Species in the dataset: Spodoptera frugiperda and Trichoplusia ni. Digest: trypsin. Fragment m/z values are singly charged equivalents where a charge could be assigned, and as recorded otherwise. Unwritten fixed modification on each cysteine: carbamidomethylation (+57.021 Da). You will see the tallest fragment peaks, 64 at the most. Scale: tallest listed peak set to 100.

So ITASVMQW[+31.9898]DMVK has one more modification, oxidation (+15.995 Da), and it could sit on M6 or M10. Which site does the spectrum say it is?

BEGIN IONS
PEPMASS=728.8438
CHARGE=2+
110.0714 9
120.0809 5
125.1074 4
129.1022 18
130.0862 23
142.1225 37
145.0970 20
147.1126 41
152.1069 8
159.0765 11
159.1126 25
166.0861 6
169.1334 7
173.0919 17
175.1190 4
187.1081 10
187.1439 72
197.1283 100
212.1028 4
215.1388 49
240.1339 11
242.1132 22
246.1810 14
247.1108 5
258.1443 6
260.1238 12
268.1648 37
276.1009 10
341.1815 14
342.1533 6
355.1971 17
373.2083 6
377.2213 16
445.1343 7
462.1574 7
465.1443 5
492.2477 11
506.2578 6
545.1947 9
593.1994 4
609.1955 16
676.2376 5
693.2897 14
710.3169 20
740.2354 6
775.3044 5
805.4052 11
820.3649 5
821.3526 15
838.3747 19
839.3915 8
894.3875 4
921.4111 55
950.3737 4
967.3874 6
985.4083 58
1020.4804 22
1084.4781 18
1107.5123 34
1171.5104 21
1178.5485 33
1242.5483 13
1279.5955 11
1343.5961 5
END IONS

The site is M6: ITASVM[+15.9949]QW[+31.9898]DMVK. M6, not M10, is consistent with y3 at 377.2213, y5 at 710.3169 and y6 at 838.3747.

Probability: 90%
Interpreted peaks: y1 147.1126, y2 246.1810, y3 377.2213, y4 492.2477, y5 710.3169, y6 838.3747, y7 985.4083, y8 1084.4781, y9 1171.5104, y10 1242.5483, y11 1343.5961, b2 215.1388, b4 373.2083, y1-H2O 129.1022, y1-NH3 130.0862, y5-NH3 693.2897, y6-H2O 820.3649, y6-NH3 821.3526, y7-CH4SO 921.4111, y8-CH4SO 1020.4804, y9-CH4SO 1107.5123, y10-CH4SO 1178.5485, y11-CH4SO 1279.5955, b2-H2O 197.1283, b3-H2O 268.1648, b4-H2O 355.1971, a2 187.1439, int. TA-CO 145.0970, int. AS 159.0765, int. SV-CO 159.1126, int. TA 173.0919, int. SV 187.1081, int. ASV-H2O 240.1339, int. TAS-H2O 242.1132, int. VM[+15.9949] 247.1108, int. ASV 258.1443, int. TAS 260.1238, int. M[+15.9949]Q 276.1009, int. W[+31.9898]DM 465.1443, int. QW[+31.9898]DM 593.1994, int. M[+15.9949]QW[+31.9898]D 609.1955